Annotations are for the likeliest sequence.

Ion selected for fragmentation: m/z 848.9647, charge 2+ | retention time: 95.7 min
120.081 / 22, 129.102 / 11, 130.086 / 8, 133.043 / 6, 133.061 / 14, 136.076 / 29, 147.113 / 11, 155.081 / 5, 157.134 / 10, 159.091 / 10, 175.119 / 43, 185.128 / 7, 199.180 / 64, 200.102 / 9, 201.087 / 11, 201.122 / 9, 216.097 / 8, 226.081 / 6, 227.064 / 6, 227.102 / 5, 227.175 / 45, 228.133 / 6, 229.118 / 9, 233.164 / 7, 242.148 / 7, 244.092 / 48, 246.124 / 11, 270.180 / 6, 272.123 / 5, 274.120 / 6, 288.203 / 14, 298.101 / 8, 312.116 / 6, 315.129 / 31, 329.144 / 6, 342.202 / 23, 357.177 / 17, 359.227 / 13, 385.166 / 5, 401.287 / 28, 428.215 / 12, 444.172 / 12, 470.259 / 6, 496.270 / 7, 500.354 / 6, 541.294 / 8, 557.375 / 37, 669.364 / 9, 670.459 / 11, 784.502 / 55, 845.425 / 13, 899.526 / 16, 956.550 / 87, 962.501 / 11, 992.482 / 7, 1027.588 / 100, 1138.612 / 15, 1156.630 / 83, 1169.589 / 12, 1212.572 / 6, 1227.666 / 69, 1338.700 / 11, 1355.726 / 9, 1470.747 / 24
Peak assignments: -
Sequences that fit: none found
Precursor neutral mass: 1695.915 Da

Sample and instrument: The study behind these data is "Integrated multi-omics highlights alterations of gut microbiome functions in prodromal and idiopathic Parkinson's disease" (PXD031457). Multi-omics study (metagenomics, metatranscriptomics, metabolomics and metaproteomics) of fecal microbiomes from people with Parkinson's disease, people with idiopathic REM sleep behaviour disorder (a prodrome of Parkinson's disease) and healthy controls. These runs are label-free metaproteomics of stool samples, aimed at functional differences of the gut microbiome between the groups. Sample conditions: organism: human gut metagenome; material: feces. The digesting enzyme was trypsin. Measurements were performed with Q Exactive HF as the instrument.